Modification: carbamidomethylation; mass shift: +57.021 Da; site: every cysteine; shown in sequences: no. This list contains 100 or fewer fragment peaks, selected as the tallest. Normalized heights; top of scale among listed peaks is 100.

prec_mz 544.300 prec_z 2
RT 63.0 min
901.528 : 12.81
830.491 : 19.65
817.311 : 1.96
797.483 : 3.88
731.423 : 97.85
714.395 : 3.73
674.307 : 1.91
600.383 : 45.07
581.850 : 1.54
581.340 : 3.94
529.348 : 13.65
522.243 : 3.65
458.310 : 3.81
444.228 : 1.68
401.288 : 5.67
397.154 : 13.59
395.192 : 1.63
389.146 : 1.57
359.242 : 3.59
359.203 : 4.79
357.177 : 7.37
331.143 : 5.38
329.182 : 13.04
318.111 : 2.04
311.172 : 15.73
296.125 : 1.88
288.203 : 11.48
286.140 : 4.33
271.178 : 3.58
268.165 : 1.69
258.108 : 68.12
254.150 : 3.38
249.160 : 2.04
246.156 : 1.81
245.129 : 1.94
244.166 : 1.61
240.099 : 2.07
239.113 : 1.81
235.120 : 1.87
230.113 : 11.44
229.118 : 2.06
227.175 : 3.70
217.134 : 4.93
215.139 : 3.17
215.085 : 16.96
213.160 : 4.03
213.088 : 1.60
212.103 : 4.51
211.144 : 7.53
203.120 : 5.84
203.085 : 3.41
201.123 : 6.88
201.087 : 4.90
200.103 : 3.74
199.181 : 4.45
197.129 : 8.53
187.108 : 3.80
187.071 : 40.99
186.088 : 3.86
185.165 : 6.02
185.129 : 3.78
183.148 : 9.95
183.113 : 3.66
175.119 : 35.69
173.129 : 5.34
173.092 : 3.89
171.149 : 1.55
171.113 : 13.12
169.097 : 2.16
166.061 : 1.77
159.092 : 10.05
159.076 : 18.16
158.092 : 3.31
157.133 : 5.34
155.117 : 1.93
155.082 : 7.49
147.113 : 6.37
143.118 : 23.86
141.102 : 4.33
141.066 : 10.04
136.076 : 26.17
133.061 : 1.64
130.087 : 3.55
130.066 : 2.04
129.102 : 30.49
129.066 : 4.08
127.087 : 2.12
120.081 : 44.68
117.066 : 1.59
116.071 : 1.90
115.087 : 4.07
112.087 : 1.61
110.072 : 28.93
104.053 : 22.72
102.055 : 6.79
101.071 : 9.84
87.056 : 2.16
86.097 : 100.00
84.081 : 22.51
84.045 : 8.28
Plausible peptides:
#1 ADAVMAQLLR (confidence 50%)
#2 ADAVMAQLIR (confidence 50%)
Marked peaks, assuming the first:
86.097 imm L/I
731.423 y6
258.108 b3
600.383 y5
187.071 b2
175.119 y1
143.118 int(AV-CO)
104.053 imm M
830.491 y7
159.076 a2
529.348 y4
171.113 int(AV)
329.182 a4
901.528 y8
288.203 y2
230.113 a3
101.071 imm Q
84.045 imm Q-NH3
357.177 b4
401.288 y3
331.143 int(MAQ)
199.181 int(LL-CO)
286.140 int(DAV)
200.103 int(AQ)
714.395 y6-NH3
227.175 int(LL)
271.178 y2-NH3
203.085 int(MA)
158.092 y1-NH3
240.099 b3-H2O
444.228 int(MAQL)
112.087 imm R-NH3

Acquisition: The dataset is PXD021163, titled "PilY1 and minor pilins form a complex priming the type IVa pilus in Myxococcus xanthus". The sample analysed here came from Myxococcus xanthus DK 1622. Sample conditions: strain: DK1622 derivative. Protease used: trypsin. Measured on Q Exactive.